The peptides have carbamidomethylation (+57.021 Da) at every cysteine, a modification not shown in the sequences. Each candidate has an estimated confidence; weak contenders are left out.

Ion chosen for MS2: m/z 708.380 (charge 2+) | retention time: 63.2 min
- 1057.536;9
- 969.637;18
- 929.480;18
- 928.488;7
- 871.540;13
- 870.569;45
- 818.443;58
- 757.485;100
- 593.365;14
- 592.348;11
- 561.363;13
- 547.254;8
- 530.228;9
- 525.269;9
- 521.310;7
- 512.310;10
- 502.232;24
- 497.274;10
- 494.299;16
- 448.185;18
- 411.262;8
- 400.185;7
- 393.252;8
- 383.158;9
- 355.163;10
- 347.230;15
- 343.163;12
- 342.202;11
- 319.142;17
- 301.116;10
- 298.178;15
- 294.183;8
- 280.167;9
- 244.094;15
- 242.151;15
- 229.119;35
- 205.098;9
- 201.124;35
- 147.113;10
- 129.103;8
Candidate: DLLQQPEAGGIFK
Confidence: high
Modified residues: none; Calculated mass: 1414.7456 Da; Share of listed intensity explained: 35%; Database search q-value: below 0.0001; From protein: Regucalcin (RGN, A0A6J2E2Z7); Position in protein: 279-291; Residues the ladder does not order: D1-L2, P6-E7, G9-I11
Labelled peaks: 818.443 is y(8), 201.124 is a(2), 229.119 is b(2), 929.480 is y(9)-NH3, 342.202 is b(3), 592.348 is y(6), 147.113 is y(1), 355.163 is QPE internal, 1057.536 is y(10)-NH3, 525.269 is PEAGGI internal, 129.103 is y(1)-H2O, 294.183 is y(2), 928.488 is y(9)-H2O, 521.310 is y(5)
Apparently also in the isolation window: FGNEVIPVTITVK/2 at m/z 708.91, with 205.098 is b(2), 319.142 is b(3), 347.230 is y(3), 448.185 is b(4), 547.254 is b(5), 561.363 is y(5), 757.485 is y(7), 870.569 is y(8), 969.637 is y(9)

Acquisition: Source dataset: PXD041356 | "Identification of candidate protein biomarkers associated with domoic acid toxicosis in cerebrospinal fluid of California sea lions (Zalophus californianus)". The sample comes from Zalophus californianus. The sample: material: cerebrospinal fluid; setting: stranded animals in rehabilitation, collected post-mortem. The enzyme used for digestion was trypsin. Spectrometer: Orbitrap Fusion Lumos.